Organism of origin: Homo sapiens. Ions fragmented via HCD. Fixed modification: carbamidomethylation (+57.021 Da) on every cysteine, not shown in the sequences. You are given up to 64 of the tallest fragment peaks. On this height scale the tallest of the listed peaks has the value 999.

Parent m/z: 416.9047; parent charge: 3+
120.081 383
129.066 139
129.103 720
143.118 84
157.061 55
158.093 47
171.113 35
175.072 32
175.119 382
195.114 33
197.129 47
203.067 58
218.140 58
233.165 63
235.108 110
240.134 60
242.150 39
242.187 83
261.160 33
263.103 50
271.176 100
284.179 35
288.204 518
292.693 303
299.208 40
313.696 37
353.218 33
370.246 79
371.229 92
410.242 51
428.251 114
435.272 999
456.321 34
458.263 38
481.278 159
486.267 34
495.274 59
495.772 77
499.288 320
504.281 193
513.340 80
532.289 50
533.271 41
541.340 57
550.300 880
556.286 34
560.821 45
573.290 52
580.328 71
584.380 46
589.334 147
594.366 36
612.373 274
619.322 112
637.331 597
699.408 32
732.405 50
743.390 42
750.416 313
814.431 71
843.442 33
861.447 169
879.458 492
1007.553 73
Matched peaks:
175.119 → y1 +R
288.204 → y2 +L
435.272 → y3 +F
218.140 → y3 2+
550.300 → y4 +D
637.331 → y5 +S
750.416 → y6 +L
879.458 → y7 +E
1007.553 → y8 +K
504.281 → y8 2+
560.821 → y9 2+ +L
589.334 → y10 2+ +G
129.066 → b2 +AG
242.150 → b3 +L
370.246 → b4 +K
499.288 → b5 +E
612.373 → b6 +L
699.408 → b7 +S
814.431 → b8 +D
158.093 → y1-NH3
271.176 → y2-NH3
532.289 → y4-H2O
533.271 → y4-NH3
619.322 → y5-H2O
732.405 → y6-H2O
861.447 → y7-H2O
495.274 → y8-H2O 2+
495.772 → y8-NH3 2+
580.328 → y10-H2O 2+
353.218 → b4-NH3
481.278 → b5-H2O
594.366 → b6-H2O
584.380 → a6
143.118 → internal GL-CO
171.113 → internal GL
175.072 → internal SD-CO
203.067 → internal SD
233.165 → internal FL-CO
235.108 → internal DF-CO
242.187 → internal LK
261.160 → internal FL
263.103 → internal DF
299.208 → internal GLK
371.229 → internal LKE
428.251 → internal GLKE
458.263 → internal KELS
120.081 → imm(F)
Putative peptide: AGLKELSDFLR
Reliability: near certain
Alternatives: n/a
Modifications: none; Explained intensity: 82%; Cleavages seen: 10 of 10; From protein: eIF5-mimic protein 1 (BZW2, Q9Y6E2); Location: 237-247; Taxon: Homo sapiens; Measured neutral mass: 1247.692 Da; Residues the ladder does not order: none